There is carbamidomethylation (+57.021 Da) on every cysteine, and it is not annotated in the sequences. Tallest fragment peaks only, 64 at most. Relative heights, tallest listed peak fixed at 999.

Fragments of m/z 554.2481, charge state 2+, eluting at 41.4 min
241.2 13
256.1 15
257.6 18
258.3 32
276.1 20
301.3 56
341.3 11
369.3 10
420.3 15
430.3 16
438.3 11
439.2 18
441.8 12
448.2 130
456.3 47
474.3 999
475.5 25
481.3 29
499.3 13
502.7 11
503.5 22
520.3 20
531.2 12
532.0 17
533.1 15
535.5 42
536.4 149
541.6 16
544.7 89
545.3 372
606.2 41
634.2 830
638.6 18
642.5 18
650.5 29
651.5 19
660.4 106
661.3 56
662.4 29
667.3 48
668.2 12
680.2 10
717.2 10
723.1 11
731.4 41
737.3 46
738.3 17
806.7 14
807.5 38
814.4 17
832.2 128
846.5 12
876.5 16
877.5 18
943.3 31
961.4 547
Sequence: YHFWPTEQ (0.99)
Modifications: none
Elemental formula: C54H66N12O14
Mass error: -0.4 ppm
Cleavages seen: 6 of 7
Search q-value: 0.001
Fragment matches: 474.3: y4, 660.4: y5, 807.5: y6, 301.3: b2, 448.2: b3, 634.2: b4, 731.4: b5, 832.2: b6, 961.4: b7, 481.3: b7++, 456.3: y4-H2O, 943.3: b7-H2O, 606.2: a4, 545.3: p-H2O++, 475.5: y4 iso1, 661.3: y5 iso1

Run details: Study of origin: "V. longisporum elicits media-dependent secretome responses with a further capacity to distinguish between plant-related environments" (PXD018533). Species of origin: Verticillium longisporum. Enzyme used for proteolysis: trypsin. Instrument: LTQ Orbitrap Velos; fragmentation: CID. Fragment m/z values are accurate only to about 0.5.